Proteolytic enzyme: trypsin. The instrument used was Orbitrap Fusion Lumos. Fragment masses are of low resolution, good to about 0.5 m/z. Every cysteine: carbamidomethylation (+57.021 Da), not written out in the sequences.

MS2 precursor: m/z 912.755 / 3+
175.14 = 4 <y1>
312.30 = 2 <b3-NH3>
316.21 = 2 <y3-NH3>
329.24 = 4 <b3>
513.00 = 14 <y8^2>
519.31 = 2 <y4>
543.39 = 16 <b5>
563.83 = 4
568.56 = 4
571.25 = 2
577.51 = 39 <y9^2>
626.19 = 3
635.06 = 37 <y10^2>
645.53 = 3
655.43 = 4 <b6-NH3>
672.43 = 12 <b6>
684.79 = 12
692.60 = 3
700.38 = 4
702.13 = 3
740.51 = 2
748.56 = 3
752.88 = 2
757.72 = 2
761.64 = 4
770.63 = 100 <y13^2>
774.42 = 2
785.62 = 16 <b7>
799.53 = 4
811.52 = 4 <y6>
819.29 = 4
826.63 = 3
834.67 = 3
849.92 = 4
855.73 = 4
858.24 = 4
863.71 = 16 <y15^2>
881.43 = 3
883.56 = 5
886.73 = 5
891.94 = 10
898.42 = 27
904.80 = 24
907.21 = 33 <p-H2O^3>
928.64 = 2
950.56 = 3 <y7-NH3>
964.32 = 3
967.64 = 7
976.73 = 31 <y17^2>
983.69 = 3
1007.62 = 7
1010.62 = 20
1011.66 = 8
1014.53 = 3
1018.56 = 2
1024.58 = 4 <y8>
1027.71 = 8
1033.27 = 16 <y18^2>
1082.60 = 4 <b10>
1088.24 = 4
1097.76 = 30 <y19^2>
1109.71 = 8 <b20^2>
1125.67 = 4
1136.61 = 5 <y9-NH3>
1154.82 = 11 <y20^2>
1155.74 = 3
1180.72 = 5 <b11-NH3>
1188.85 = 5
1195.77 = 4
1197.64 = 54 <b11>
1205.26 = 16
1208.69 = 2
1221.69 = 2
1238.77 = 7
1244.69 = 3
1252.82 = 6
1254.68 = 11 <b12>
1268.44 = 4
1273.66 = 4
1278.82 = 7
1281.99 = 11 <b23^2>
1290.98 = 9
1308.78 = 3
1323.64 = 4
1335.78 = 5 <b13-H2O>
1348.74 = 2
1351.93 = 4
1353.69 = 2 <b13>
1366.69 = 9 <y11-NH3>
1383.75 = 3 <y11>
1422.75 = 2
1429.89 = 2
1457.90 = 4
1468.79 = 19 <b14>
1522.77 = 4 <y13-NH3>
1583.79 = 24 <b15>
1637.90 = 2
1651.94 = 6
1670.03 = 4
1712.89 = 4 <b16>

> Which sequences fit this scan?
ATRVDELPEADGVDDEGREYWTGR (99%)

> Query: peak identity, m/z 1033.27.
The ion observed at m/z 1033.27 is y18^2. It represents the last 18 residues (LPEADGVDDEGREYWTGR), charge 2+.

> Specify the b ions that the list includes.
b3, b5, b6, b7, b10, b11, b12, b13, b14, b15, b16, b20 and b23.

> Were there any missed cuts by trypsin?
Yes, 2; the enzyme did not cut after R3 and R18.